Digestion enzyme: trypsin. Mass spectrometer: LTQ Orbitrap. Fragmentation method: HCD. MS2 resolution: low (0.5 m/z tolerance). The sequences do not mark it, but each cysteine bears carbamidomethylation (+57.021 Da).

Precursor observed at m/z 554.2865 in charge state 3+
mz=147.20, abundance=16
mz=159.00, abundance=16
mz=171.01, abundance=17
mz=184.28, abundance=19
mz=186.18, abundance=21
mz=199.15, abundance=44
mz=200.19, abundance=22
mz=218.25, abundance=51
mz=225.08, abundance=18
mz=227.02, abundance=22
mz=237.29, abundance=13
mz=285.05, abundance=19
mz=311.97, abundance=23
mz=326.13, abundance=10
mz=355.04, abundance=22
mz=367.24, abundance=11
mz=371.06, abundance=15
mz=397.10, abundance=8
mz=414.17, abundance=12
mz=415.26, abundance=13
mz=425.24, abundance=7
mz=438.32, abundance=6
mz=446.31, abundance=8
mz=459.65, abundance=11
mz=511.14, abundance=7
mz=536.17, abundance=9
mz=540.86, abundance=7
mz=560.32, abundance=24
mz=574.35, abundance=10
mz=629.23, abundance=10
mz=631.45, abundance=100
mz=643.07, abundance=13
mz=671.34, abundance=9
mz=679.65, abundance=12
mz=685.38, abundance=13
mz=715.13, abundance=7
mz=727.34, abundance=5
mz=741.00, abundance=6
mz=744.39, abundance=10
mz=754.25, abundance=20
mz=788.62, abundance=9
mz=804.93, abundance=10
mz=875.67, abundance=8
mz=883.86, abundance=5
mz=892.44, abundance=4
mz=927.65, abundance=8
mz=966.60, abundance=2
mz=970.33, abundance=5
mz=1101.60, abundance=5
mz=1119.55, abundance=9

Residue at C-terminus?
Lysine, written K.

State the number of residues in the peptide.
15 residues in total.

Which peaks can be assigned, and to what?
147.20 = y_1 +K | 218.25 = y_2 +A | 446.31 = y_4 +DI | 631.45 = y_6 +AN | 744.39 = y_7 +L | 875.67 = y_8 +M | 438.32 = y_8^2+ | 1119.55 = y_10 +ED | 671.34 = b_6 | 459.65 = b_8^2+ +DM | 1101.60 = b_10 +LA | 425.24 = b_4-H2O | 199.15 = a_2 | 560.32 = y_5 or y_10^2+

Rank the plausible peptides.
LLESVEDMLANDIAK - 99%